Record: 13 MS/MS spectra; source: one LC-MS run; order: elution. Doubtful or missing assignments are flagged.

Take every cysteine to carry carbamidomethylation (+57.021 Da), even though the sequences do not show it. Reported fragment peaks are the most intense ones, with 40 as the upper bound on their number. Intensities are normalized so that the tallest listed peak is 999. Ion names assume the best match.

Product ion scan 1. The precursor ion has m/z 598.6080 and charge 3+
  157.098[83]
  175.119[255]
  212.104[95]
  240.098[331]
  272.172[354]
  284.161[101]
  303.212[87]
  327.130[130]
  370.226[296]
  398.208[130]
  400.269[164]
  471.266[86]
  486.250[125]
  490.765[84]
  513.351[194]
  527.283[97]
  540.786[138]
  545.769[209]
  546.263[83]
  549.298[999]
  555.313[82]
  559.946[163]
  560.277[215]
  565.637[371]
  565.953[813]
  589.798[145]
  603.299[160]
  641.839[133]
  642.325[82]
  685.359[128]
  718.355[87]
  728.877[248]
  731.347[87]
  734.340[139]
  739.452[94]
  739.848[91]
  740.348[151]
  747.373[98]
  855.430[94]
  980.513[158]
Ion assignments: y1 175.119, a2 212.104, b2 240.098, y2 272.172, b3 327.130, y6^2+ 370.226, y3 400.269, y9-H3PO4^2+ 490.765, y4 513.351, precursor-H3PO4^3+ 565.953, y12-H3PO4^2+ 641.839, y13-H3PO4^2+ 685.359, y14-H3PO4^2+ 728.877, y13^2+ 734.340, y6 739.452, y9-H3PO4 980.513
Assignment: [Gln->pyro-Glu]-QQSSSSKGDS[Phospho]PELKPR
Reliability: 0.98
PTMs: cyclisation to pyroglutamate on the N-terminus and phosphorylation on S10 | Bonds covered: 7 of 15

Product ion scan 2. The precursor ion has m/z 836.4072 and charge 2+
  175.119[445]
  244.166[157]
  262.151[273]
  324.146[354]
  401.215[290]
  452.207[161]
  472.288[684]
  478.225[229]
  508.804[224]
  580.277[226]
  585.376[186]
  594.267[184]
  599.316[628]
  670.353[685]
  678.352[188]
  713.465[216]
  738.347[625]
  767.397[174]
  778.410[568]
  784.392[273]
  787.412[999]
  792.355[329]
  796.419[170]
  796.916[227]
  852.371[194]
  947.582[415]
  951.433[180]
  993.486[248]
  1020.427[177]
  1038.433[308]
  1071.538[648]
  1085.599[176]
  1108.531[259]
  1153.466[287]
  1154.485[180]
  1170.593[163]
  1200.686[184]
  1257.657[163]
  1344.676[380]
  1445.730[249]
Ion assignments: y1 175.119, y2 262.151, y4 472.288, y9-H3PO4^2+ 508.804, y5 585.376, y6 713.465, precursor-H3PO4^2+ 787.412, y8 947.582, y11-H3PO4 1200.686
Assignment: AAACPSS[Phospho]PHKIPLSR
Reliability: 0.95
PTMs: phosphorylation on S7 | Bonds covered: 6 of 14

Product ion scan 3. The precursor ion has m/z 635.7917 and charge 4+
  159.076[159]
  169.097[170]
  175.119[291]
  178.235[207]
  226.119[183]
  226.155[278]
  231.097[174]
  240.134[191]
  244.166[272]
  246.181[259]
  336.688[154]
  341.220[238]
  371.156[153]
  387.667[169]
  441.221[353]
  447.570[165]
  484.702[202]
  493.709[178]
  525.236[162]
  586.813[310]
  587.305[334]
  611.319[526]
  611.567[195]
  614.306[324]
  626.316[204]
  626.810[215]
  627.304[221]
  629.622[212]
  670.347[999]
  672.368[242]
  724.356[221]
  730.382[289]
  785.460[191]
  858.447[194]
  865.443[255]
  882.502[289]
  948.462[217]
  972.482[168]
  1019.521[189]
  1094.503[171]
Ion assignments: y2 246.181, internal PASD 371.156, b4-H3PO4 441.221, y13^2+ 670.347, y7 785.460, y8 882.502
Assignment: RSS[Phospho]QPS[Phospho]PTTVPASDSPPAKQDVK
Reliability: 0.25
Close rivals: RS[Phospho]SQPS[Phospho]PTTVPASDSPPAKQDVK (0.20)
Too few site-determining ions to place the modification firmly.

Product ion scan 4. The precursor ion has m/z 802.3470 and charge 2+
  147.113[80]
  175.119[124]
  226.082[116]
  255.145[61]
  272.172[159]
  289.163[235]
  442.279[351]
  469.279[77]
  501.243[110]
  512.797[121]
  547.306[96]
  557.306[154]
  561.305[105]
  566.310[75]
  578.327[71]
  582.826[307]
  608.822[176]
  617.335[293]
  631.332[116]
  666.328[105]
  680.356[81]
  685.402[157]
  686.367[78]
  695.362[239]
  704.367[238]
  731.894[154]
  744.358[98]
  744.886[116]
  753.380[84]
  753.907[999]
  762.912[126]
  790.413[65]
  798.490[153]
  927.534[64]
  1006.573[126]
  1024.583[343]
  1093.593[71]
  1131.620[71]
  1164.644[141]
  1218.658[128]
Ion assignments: y1 175.119, y2-NH3 255.145, y2 272.172, y4 442.279, y9^2+ 512.797, y10-H3PO4^2+ 547.306, y5 557.306, y11-H3PO4^2+ 582.826, y12-H3PO4^2+ 666.328, y6 685.402, y7 798.490, y8 927.534, y9-H2O 1006.573, y9 1024.583, y10-H3PO4 1093.593, y11-H3PO4 1164.644
Assignment: SSS[Phospho]AS[Phospho]PELKDGLPR
Reliability: 0.85
Close rivals: S[Phospho]SSAS[Phospho]PELKDGLPR (0.10)
Too few site-determining ions to place the modification firmly.
PTMs: phosphorylation on S3 and phosphorylation on S5 | Bonds covered: 8 of 13

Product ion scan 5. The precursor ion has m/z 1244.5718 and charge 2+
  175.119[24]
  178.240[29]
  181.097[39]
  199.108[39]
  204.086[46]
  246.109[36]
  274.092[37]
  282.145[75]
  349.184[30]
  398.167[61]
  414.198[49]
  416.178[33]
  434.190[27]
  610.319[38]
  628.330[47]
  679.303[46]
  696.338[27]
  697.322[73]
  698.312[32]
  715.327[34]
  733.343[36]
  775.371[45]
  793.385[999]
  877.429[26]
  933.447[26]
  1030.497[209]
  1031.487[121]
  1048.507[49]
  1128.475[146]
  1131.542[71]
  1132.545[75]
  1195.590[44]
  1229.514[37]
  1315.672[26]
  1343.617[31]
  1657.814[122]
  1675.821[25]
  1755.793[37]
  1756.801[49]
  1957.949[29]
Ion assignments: y1 175.119, internal TP-H2O 181.097, internal TP 199.108, b3 246.109, internal PPS 282.145, y3 349.184, internal PGSTA 414.198, b5-H2O 416.178, b5 434.190, y6-NH3 679.303, y6 696.338, y13-H2O^2+ 698.312, b8-H2O 715.327, b8 733.343, y7-H2O 775.371, y7 793.385, y9-H3PO4 933.447, y10-H3PO4 1030.497, y10 1128.475, y11-H3PO4 1131.542, y11-H3PO4 isotope 1132.545, precursor-H3PO4^2+ 1195.590, y11 1229.514, y13-H3PO4 1315.672, y17-H3PO4 1657.814, y17 1755.793, y17 isotope 1756.801
Assignment: SGTSTPTTPGSTAITPGT[Phospho]PPSYSSR
Reliability: 0.85
PTMs: phosphorylation on T18 | Bonds covered: 9 of 24

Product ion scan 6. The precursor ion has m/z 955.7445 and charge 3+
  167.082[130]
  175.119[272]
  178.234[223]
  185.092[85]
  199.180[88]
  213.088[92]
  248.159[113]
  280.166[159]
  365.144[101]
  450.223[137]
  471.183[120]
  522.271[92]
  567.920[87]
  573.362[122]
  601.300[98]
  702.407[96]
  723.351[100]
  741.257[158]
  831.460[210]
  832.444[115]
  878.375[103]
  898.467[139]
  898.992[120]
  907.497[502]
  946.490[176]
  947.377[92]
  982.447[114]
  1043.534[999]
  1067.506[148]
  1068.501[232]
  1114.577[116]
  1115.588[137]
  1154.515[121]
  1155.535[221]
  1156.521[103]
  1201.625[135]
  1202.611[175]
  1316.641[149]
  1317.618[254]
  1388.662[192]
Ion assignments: y1 175.119, y9^2+ 522.271, y5 573.362, y11^2+ 601.300, y6 702.407, b6 741.257, y7 831.460, y8 946.490, y9 1043.534, y10 1114.577, y10 isotope 1115.588, y11 1201.625, y12 1316.641
Assignment: RSSS[Phospho]NESFSSNQSADSAPDEETLALR
Reliability: 0.30
Close rivals: RSS[Phospho]SNESFSSNQSADSAPDEETLALR (0.25); RS[Phospho]SSNESFSSNQSADSAPDEETLALR (0.25)
Too few site-determining ions to place the modification firmly.

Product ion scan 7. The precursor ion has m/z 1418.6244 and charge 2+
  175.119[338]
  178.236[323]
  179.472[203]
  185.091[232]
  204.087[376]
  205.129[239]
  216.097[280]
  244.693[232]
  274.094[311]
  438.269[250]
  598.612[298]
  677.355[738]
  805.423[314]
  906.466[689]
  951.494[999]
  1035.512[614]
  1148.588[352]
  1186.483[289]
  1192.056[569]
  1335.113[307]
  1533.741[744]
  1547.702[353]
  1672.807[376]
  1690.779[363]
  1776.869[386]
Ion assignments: y1 175.119, internal PS 185.091, b2 216.097, y6 677.355, y7 805.423, y8 906.466, y9 1035.512, y10 1148.588, y14 1533.741
Assignment: SQSSEGVSSLSSS[Phospho]PSNSLETQSQSLSR
Reliability: 0.35
Close rivals: SQSSEGVSSLS[Phospho]SSPSNSLETQSQSLSR (0.10); SQS[Phospho]SEGVSSLSSSPSNSLETQSQSLSR (0.10); SQSSEGVSS[Phospho]LSSSPSNSLETQSQSLSR (0.10)
Too few site-determining ions to place the modification firmly.

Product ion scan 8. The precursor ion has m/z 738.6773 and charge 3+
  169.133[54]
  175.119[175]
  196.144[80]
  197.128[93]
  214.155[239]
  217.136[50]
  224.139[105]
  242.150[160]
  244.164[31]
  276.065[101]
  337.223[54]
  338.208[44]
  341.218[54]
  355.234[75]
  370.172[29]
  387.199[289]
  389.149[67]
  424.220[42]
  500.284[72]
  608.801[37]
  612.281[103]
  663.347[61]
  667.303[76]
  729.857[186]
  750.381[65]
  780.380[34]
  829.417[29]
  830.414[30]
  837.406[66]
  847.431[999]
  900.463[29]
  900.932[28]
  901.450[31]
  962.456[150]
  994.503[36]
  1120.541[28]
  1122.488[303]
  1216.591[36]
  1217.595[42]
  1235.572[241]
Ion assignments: y1 175.119, y13^2+ 608.801, y7 667.303, y8 780.380, y9 837.406, b11-H3PO4 900.463, y13 1216.591, y13 isotope 1217.595
Assignment: S[Phospho]TGGPPGPGPLPGPQGLSSSSGSR
Reliability: 0.50
Close rivals: ST[Phospho]GGPPGPGPLPGPQGLSSSSGSR (0.10)
Too few site-determining ions to place the modification firmly.
Looks chimeric with: QLICDPSYIPDR (2+), giving b2 242.150, b3 355.234, y3 387.199, y4 500.284, y5 663.347, y6 750.381, y7 847.431, y8 962.456, y9 1122.488, y10 1235.572

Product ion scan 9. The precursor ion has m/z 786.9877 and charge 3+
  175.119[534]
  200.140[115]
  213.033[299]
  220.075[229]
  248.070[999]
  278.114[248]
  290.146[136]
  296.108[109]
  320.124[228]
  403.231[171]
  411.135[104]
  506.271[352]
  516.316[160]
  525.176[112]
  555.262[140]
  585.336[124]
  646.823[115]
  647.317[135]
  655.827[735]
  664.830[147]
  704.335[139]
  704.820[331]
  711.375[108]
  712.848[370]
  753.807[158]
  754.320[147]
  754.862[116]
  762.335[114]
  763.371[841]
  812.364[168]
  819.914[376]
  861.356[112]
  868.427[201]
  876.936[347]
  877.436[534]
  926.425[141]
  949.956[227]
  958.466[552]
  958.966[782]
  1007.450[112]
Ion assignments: y1 175.119, a2 220.075, b2 248.070, y2 290.146, y3 403.231, b3 411.135, y4 516.316, b4 525.176, y10-H3PO4^2+ 555.262, y5-H3PO4 585.336, y13-H3PO4^2+ 704.820, y13^2+ 753.807, precursor-H3PO4^3+ 754.320, y15-H3PO4^2+ 812.364, y15^2+ 861.356, y18-H3PO4^2+ 1007.450
Assignment: SCYNLTNPSDS[Phospho]GRGSS[Phospho]LLDR
Reliability: 0.50
Close rivals: SCYNLTNPSDSGRGS[Phospho]S[Phospho]LLDR (0.35); SCYNLTNPSDS[Phospho]GRGS[Phospho]SLLDR (0.05)
Too few site-determining ions to place the modification firmly.

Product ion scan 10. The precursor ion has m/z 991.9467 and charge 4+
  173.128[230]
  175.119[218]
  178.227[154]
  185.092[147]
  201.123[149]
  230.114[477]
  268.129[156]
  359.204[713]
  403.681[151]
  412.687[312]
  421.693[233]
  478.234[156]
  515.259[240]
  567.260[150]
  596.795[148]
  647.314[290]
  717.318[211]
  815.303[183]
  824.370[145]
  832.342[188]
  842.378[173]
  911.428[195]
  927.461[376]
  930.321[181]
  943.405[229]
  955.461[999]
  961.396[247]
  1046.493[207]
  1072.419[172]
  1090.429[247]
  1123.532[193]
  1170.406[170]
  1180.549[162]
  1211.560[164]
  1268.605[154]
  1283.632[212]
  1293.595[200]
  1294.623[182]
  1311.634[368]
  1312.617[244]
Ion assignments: internal SL-CO 173.128, y1 175.119, internal PS 185.092, internal SL 201.123, y3 359.204, b8-H2O^2+ 412.687, b8^2+ 421.693, b9^2+ 478.234, y5-H3PO4 515.259, b5 567.260, b12-H2O^2+ 596.795, b13-H2O^2+ 647.314, y7-H3PO4 717.318, y7 815.303, b8-H2O 824.370, y8-H3PO4 832.342, b8 842.378, a9 927.461, y8 930.321, b9 955.461, y9-H3PO4 961.396, b21^2+ 1046.493, y10-H3PO4 1090.429, y10-H2O 1170.406, b24-NH3^2+ 1180.549, a13 1283.632, b13 1311.634
Assignment: SRGEHSSTLPASTPSYTSGTSPTSLSSLEEDSDSS[Phospho]PSR
Reliability: 0.70
Close rivals: SRGEHSSTLPASTPSYTSGTSPTSLSSLEEDSDS[Phospho]SPSR (0.20)
Too few site-determining ions to place the modification firmly.

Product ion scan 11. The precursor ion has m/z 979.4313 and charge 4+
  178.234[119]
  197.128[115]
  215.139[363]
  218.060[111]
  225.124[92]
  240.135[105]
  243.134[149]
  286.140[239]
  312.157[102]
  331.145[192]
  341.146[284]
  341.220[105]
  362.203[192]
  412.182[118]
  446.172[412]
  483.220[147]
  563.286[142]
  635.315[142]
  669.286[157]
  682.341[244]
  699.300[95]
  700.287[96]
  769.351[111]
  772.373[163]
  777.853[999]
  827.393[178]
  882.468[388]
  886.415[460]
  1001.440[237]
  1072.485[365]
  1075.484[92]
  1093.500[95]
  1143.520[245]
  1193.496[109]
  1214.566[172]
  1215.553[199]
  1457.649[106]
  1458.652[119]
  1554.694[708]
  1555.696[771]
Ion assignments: internal VP 197.128, a2 215.139, internal CG 218.060, b2-H2O 225.124, b2 243.134, internal DVA 286.140, b3-H2O 312.157, internal LCG 331.145, internal PGGE 341.146, y3 362.203, internal PGGEA 412.182, internal CGLD 446.172, internal PGGEAA 483.220, y5 635.315, b7-H2O 699.300, b7-NH3 700.287, y16-NH3^2+ 769.351, y6 772.373, y16^2+ 777.853, y17^2+ 827.393, y8 886.415, y9 1001.440, y10 1072.485, b11-H3PO4 1093.500, y11 1143.520, y12 1214.566, y15 1457.649, y15 isotope 1458.652, y16 1554.694, y16 isotope 1555.696
Assignment: ELSSGQDVAHS[Phospho]PQESALCGLDVPGGEAAADGGHCLSQK
Reliability: 0.60
Close rivals: ELSSGQDVAHSPQES[Phospho]ALCGLDVPGGEAAADGGHCLSQK (0.15); ELS[Phospho]SGQDVAHSPQESALCGLDVPGGEAAADGGHCLSQK (0.05)
Too few site-determining ions to place the modification firmly.

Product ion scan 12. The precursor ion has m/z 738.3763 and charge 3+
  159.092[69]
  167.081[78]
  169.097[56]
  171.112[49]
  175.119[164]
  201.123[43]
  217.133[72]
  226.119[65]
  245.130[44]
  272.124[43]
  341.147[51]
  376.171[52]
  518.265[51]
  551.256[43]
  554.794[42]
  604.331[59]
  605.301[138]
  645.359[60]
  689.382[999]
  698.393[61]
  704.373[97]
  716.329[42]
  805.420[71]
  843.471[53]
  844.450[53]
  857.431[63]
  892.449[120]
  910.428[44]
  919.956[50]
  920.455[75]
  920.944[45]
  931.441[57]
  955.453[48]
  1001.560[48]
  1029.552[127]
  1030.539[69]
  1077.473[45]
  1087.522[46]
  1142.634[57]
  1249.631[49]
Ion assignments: y1 175.119, y5 518.265, y6 605.301, y7 704.373, y8 805.420, y9 892.449, b19^2+ 920.455
Assignment: SGS[Phospho]PGRVLTTTALSTVSSGAQR
Reliability: 0.30
Close rivals: S[Phospho]GSPGRVLTTTALSTVSSGAQR (0.20); SGSPGRVLTTT[Phospho]ALSTVSSGAQR (0.10); SGSPGRVLT[Phospho]TTALSTVSSGAQR (0.10)
Too few site-determining ions to place the modification firmly.

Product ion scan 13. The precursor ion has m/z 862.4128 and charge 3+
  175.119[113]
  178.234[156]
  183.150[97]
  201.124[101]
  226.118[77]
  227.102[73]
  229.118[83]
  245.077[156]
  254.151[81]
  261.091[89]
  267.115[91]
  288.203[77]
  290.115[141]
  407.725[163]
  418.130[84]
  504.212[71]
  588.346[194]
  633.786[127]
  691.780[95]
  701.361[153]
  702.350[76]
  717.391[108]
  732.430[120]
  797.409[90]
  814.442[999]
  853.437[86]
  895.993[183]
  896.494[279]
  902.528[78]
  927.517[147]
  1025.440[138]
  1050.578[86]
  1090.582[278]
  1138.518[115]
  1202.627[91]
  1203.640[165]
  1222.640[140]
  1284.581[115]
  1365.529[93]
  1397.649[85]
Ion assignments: internal SI 201.124, internal PE 227.102, y2 288.203, y7^2+ 407.725, y5 588.346, b12^2+ 691.780, y6 717.391, y7-NH3 797.409, y7 814.442, y8 927.517, y9 1090.582, b12-H3PO4 1284.581, b12-NH3 1365.529, b13-H3PO4 1397.649
Assignment: QNS[Phospho]ATERADSIEIYIPEAQTRL
Reliability: 0.40
Close rivals: QNSATERADS[Phospho]IEIYIPEAQTRL (0.30); QNSAT[Phospho]ERADSIEIYIPEAQTRL (0.15)
Too few site-determining ions to place the modification firmly.

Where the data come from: Species sampled: Mus musculus. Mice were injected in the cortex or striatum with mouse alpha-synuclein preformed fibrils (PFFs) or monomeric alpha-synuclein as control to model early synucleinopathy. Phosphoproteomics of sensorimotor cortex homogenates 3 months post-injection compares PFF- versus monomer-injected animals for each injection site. Conditions of this sample: strain: C57; material: sensorimotor cortex homogenate; treatment: monomeric alpha-synuclein (control); time: 3 months post-injection; extract: phosphopeptide enrichment (PolyMAC). Proteolytic enzyme: trypsin. Instrument: Orbitrap Fusion Lumos; fragmentation: HCD.